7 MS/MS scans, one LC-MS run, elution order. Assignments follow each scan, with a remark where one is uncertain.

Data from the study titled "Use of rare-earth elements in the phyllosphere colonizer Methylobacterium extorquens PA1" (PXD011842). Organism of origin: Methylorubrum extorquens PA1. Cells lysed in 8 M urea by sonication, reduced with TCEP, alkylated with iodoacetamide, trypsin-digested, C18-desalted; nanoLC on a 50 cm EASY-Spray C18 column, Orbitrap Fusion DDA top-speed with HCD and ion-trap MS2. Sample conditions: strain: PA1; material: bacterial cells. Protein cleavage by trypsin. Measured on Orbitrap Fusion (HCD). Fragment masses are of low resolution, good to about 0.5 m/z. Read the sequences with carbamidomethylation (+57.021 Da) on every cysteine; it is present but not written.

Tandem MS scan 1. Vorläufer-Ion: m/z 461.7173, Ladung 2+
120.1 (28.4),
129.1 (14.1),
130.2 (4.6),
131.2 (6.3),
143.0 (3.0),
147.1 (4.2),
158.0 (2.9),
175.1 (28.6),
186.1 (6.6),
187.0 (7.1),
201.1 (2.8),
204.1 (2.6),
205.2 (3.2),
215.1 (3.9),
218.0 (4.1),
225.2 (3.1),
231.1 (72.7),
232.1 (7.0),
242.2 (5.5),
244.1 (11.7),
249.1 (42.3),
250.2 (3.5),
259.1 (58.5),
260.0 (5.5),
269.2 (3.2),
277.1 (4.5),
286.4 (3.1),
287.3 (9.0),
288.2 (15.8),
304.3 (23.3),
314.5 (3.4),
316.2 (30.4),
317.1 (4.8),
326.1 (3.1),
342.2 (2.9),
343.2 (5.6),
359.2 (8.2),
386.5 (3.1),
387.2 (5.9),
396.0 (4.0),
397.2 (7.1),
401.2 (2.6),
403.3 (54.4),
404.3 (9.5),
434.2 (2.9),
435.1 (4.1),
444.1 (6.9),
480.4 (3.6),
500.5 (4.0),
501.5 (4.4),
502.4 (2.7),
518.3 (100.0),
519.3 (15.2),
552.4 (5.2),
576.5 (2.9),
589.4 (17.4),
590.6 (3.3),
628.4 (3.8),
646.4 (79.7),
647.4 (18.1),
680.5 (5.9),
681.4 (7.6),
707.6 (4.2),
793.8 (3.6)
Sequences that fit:
1. EFGADVER - very high
Formula: C39H59N11O15
Intensity explained: 64%
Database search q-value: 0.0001
Matched peaks: 120.1 -> immonium F; 175.1 -> y1; 249.1 -> a2; 259.1 -> b2-H2O; 277.1 -> b2; 287.3 -> y2-NH3; 304.3 -> y2; 316.2 -> b3-H2O; 387.2 -> b4-H2O; 403.3 -> y3; 404.3 -> y3 isotope; 518.3 -> y4; 519.3 -> y4 isotope; 589.4 -> y5; 628.4 -> y6-H2O; 646.4 -> y6; 647.4 -> y6 isotope

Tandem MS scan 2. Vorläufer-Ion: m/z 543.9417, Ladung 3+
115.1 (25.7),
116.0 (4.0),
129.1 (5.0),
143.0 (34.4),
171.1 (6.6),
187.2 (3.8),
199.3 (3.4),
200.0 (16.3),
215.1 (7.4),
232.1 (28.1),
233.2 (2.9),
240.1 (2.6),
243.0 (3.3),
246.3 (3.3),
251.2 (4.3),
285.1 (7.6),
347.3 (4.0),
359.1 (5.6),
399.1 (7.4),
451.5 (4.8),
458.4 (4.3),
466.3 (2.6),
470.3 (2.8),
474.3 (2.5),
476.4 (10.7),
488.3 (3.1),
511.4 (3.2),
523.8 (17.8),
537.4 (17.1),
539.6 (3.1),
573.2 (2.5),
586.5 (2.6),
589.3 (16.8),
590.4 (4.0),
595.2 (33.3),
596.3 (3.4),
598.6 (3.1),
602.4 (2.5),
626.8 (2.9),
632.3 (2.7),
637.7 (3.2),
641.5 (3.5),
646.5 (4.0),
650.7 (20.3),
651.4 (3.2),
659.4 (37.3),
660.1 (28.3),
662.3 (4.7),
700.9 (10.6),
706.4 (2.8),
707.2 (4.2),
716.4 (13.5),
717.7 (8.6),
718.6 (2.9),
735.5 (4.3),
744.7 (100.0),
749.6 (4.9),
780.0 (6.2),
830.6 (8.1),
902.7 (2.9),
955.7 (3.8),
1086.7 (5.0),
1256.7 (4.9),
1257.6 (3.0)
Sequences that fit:
1. AAGLEDGDALKLEDGR - very high
Formula: C67H112N20O27
Intensity explained: 61%
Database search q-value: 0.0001
Protein: Urease accessory protein UreE (ureE, A0A1S1P7K5)
Species: Methylorubrum extorquens
Matched peaks: 115.1 -> a2; 143.0 -> b2; 200.0 -> b3; 215.1 -> y2-NH3; 232.1 -> y2; 347.3 -> y3; 451.5 -> y8++; 476.4 -> y4; 537.4 -> y10++; 589.3 -> y5; 590.4 -> y5 isotope; 595.2 -> y11++; 650.7 -> y12-H2O++ or y12-NH3++; 659.4 -> y12++; 744.7 -> y14++; 780.0 -> y15++; 830.6 -> y7

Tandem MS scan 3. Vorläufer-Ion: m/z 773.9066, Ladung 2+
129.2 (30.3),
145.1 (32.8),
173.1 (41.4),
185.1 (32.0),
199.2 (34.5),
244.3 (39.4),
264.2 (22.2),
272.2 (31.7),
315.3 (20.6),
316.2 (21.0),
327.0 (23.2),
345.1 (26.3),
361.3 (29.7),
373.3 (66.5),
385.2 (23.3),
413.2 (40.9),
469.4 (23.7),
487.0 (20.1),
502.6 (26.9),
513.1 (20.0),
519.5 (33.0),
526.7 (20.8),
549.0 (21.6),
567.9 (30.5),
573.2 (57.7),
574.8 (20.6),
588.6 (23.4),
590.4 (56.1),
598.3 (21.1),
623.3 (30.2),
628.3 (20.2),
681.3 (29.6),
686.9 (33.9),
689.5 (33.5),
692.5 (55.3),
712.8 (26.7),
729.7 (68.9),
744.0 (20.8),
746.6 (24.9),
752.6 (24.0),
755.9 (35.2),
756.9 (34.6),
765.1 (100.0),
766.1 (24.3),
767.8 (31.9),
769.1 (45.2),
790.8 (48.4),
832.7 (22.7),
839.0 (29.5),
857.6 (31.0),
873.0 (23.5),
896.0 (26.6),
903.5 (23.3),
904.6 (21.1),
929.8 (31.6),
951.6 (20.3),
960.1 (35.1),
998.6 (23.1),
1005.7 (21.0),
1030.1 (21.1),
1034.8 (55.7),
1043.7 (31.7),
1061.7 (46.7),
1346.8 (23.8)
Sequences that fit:
1. TAAELGTLTVAGTGER - very high
Formula: C64H111N19O25
Intensity explained: 27%
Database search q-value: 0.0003
Matched peaks: 145.1 -> a2; 173.1 -> b2; 244.3 -> b3; 361.3 -> y3; 373.3 -> b4; 519.5 -> y5; 590.4 -> y6; 689.5 -> y7; 765.1 -> precursor-H2O++; 790.8 -> y8; 903.5 -> y9; 1061.7 -> y11

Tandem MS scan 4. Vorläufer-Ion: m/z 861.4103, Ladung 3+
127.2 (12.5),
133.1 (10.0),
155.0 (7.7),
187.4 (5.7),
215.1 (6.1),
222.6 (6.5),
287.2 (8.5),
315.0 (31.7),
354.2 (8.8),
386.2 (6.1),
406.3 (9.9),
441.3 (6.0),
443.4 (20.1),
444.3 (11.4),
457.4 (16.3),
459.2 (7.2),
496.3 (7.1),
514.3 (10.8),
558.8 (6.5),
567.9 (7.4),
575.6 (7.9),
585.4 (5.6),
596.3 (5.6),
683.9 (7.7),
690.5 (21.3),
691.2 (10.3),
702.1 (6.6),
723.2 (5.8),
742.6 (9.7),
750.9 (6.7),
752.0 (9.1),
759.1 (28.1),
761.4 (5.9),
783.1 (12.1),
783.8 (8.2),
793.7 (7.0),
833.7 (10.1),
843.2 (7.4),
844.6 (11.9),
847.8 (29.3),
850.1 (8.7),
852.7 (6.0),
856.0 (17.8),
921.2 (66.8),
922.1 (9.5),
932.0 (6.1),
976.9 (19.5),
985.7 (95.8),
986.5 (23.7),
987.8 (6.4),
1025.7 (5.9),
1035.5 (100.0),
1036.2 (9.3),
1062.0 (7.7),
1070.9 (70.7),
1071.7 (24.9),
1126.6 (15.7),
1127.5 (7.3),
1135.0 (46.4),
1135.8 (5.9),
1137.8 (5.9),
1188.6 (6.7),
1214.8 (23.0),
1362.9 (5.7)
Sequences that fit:
1. GPCQAVEFEGQPYTVCTVDLRR - very high
Formula: C110H172N32O36S2
Intensity explained: 59%
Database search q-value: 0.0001
Matched peaks: 127.2 -> a2; 155.0 -> b2; 287.2 -> a3; 315.0 -> b3; 443.4 -> b4; 496.3 -> b5-H2O; 514.3 -> b5; 596.3 -> b6-NH3; 690.5 -> y11++ or y17+++; 783.1 -> y13++ or b14++; 847.8 -> y14++; 921.2 -> y15++; 976.9 -> y16-NH3++ or y16-H2O++; 985.7 -> y16++; 1035.5 -> y17++; 1070.9 -> y18++; 1126.6 -> b20++; 1135.0 -> y19++; 1214.8 -> y20++

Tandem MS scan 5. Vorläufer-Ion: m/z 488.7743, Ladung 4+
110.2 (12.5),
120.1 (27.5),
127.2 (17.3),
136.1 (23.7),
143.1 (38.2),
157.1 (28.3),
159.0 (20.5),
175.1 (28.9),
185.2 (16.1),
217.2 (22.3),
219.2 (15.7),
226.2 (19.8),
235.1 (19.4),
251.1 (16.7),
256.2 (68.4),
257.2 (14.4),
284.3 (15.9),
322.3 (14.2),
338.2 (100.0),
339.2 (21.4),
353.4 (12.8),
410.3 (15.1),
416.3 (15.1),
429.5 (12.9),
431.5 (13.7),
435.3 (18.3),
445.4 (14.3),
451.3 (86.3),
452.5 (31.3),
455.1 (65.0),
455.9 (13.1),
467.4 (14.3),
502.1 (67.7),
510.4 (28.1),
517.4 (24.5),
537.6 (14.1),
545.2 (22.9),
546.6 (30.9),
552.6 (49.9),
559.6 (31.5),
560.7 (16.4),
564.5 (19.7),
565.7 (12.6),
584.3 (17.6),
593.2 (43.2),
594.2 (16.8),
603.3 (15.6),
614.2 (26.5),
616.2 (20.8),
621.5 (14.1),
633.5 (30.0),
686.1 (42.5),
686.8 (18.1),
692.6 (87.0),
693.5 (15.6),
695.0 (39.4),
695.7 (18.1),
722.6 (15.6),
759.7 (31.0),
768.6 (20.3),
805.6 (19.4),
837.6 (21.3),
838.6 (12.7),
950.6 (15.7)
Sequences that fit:
1. LALHYGLPHLDTGLLYR - moderate
2. LALHYGLPHLDTGLIYR - very low
Matched peaks (top candidate): 110.2 -> immonium H; 136.1 -> immonium Y; 157.1 -> a2 or y1-H2O; 175.1 -> y1; 185.2 -> b2; 226.2 -> y3++; 338.2 -> y2; 435.3 -> b4; 451.3 -> y3; 452.5 -> y3 isotope; 502.1 -> b9++; 552.6 -> y14+++; 564.5 -> y4; 593.2 -> y10++; 603.3 -> y5-H2O; 616.2 -> b11++; 621.5 -> y5; 686.1 -> b13-H2O++; 695.0 -> b13++; 722.6 -> y6; 759.7 -> y13++; 768.6 -> b7; 837.6 -> y7; 838.6 -> y7 isotope; 950.6 -> y8

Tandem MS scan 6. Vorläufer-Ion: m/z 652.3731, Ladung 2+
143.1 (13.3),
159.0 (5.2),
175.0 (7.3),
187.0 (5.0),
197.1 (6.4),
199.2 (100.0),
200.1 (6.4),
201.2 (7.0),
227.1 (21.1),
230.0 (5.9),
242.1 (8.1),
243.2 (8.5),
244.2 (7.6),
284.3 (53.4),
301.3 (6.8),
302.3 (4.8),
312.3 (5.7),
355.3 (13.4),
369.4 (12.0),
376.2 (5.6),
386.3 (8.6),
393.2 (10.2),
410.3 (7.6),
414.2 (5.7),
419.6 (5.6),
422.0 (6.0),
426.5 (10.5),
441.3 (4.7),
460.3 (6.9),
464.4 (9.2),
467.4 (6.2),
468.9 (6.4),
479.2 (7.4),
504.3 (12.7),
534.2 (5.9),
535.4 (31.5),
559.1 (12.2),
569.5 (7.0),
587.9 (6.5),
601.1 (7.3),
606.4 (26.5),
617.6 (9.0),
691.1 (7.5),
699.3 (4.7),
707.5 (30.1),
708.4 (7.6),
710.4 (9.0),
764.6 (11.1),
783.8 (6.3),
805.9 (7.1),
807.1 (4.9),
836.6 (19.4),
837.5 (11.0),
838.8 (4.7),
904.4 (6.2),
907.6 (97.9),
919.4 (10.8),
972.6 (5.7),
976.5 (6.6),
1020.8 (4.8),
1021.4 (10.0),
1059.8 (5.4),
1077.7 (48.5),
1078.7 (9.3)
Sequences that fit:
1. IIGLAETAAAFAR - very high
Formula: C59H98N16O17
Intensity explained: 57%
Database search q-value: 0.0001
Protein: Ribosomal RNA large subunit methyltransferase E (rlmE, A0AAX3WAU1)
Species: Methylorubrum extorquens
Matched peaks: 199.2 -> a2; 284.3 -> b3; 369.4 -> a4; 393.2 -> y3; 464.4 -> y4; 535.4 -> y5; 569.5 -> a6; 606.4 -> y6; 707.5 -> y7; 708.4 -> y7 isotope; 836.6 -> y8; 837.5 -> y8 isotope; 907.6 -> y9; 1020.8 -> y10; 1077.7 -> y11; 1078.7 -> y11 isotope

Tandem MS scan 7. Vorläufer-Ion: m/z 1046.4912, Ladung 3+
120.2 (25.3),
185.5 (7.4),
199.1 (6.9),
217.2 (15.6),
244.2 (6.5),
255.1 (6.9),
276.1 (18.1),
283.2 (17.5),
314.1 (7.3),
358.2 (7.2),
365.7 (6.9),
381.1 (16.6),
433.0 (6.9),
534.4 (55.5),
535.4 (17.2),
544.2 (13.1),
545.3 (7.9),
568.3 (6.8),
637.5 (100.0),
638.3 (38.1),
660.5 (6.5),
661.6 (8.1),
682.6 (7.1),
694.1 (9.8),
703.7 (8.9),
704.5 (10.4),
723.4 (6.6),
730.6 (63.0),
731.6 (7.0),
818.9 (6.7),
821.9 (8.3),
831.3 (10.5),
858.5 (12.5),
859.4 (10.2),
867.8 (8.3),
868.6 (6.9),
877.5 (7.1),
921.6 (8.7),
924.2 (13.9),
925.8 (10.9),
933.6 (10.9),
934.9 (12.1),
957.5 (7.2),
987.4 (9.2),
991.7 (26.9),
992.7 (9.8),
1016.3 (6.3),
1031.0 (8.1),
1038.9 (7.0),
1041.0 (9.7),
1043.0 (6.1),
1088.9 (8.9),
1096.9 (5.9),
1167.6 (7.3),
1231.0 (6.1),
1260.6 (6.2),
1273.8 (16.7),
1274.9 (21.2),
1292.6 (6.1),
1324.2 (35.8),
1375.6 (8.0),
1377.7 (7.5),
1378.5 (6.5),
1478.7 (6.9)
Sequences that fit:
1. TDFQPGYHPGYTNPTGMPGQGGFPVPYVR - high
Formula: C144H201N37O41S
Intensity explained: 45%
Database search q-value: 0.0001
Protein: RDD family protein (KEC54_23760, A0A2N9AKD0)
Species: Methylorubrum extorquens
Matched peaks: 120.2 -> immonium F; 217.2 -> b2; 534.4 -> y4; 535.4 -> y4 isotope; 637.5 -> y12++; 730.6 -> y6; 858.5 -> b16-H2O++; 867.8 -> b16++; 924.2 -> b17-H2O++; 925.8 -> y26+++; 991.7 -> y9; 992.7 -> y9 isotope; 1041.0 -> precursor-H2O+++; 1096.9 -> y21++; 1273.8 -> y12; 1478.7 -> b13